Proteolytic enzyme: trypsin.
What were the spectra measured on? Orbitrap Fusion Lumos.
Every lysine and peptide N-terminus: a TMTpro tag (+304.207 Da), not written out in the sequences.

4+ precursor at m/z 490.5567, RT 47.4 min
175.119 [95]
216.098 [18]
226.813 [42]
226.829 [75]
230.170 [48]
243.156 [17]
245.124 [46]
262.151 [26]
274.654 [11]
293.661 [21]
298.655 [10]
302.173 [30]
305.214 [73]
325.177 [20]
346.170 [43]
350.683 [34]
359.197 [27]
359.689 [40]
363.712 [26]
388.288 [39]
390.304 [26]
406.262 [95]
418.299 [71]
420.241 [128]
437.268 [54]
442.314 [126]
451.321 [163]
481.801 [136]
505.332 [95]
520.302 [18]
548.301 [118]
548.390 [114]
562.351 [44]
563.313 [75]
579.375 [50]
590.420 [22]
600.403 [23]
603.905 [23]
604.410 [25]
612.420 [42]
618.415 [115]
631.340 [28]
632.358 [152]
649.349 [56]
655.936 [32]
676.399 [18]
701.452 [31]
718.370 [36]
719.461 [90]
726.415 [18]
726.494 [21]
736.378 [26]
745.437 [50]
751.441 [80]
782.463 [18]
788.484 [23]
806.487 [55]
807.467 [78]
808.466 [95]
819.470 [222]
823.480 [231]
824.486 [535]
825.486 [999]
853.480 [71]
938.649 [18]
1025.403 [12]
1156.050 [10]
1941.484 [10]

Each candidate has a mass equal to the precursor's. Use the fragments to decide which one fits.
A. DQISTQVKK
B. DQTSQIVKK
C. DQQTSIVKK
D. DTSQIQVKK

B. Series b and y, matched ions: 4 for A, 9 for B, 5 for C and 5 for D.

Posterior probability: 0.99
Fragment ions:
* 451.321 = y1
* 442.314 = y2²⁺
* 548.390 = y4²⁺
* 612.420 = y5²⁺
* 655.936 = y6²⁺
* 420.241 = b1
* 548.301 = b2
* 649.349 = b3
* 736.378 = b4
* 603.905 = y5-NH3²⁺
* 631.340 = b3-H2O
* 718.370 = b4-H2O
* 520.302 = a2
* 305.214 = cleaved tag
* 604.410 = y5-NH3²⁺ iso1